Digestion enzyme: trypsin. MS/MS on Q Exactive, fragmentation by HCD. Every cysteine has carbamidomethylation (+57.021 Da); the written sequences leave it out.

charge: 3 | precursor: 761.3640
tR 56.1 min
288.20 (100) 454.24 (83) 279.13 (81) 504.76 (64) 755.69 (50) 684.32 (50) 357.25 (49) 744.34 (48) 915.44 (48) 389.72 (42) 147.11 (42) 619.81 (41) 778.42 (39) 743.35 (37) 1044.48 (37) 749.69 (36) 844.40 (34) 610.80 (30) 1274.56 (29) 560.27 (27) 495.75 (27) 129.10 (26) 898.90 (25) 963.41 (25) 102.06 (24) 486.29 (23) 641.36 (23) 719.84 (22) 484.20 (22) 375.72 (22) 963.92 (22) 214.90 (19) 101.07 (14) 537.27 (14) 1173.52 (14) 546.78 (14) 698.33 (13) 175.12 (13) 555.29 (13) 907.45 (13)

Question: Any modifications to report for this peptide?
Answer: No, nothing to report.

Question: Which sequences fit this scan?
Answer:
1) LIREEHETTEEANEDEPIK (0.99)

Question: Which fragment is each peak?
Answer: 102.06 -> imm. E, 129.10 -> y1-18, 147.11 -> y1, 357.25 -> y3, 389.72 -> b6^2, 454.24 -> b7^2, 486.29 -> y4, 495.75 -> b8-18^2, 504.76 -> b8^2, 546.78 -> b9-17^2, 555.29 -> b9^2, 610.80 -> b10-18^2, 619.81 -> b10^2, 641.36 -> b5, 684.32 -> b11^2, 719.84 -> b12^2, 755.69 -> precursor-17^3, 778.42 -> b6, 844.40 -> y7, 898.90 -> b15^2, 907.45 -> b7, 915.44 -> y8, 963.41 -> b16^2, 1044.48 -> y9, 1173.52 -> y10, 1274.56 -> y11

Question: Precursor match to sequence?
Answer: The calculated m/z equals 761.3643; accordingly, the error equals -0.4 ppm.

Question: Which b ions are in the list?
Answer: b5, b6, b7, b8, b9, b10, b11, b12, b15 and b16.

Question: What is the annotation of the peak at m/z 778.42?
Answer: The m/z 778.42 peak is b6, meaning the first 6 residues (LIREEH), charge 1+.